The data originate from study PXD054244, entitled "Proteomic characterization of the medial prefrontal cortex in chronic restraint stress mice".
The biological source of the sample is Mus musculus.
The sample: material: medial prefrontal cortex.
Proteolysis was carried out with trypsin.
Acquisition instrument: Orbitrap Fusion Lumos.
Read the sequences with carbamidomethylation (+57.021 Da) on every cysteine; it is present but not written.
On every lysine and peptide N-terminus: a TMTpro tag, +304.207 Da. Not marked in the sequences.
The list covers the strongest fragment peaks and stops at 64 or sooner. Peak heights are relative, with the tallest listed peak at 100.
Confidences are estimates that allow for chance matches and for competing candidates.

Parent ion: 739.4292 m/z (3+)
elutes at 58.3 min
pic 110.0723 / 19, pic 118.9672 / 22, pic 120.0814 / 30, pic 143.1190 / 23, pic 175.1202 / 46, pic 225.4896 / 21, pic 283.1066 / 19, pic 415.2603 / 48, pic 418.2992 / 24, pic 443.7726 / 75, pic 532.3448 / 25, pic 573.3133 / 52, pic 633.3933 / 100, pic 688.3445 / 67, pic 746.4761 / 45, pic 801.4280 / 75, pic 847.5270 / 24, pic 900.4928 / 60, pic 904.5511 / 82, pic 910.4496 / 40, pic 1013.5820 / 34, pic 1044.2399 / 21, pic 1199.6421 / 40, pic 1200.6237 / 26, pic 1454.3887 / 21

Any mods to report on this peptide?
No modification to report.

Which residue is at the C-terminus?
Arginine, written R.

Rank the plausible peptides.
* VGATLTGIGELVLDNNAVR (99%)

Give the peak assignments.
175.1202 [y1], 532.3448 [b3], 573.3133 [y5], 633.3933 [b4], 688.3445 [y6], 746.4761 [b5], 801.4280 [y7], 847.5270 [b6], 900.4928 [y8], 904.5511 [b7], 1013.5820 [y9], 1199.6421 [y11]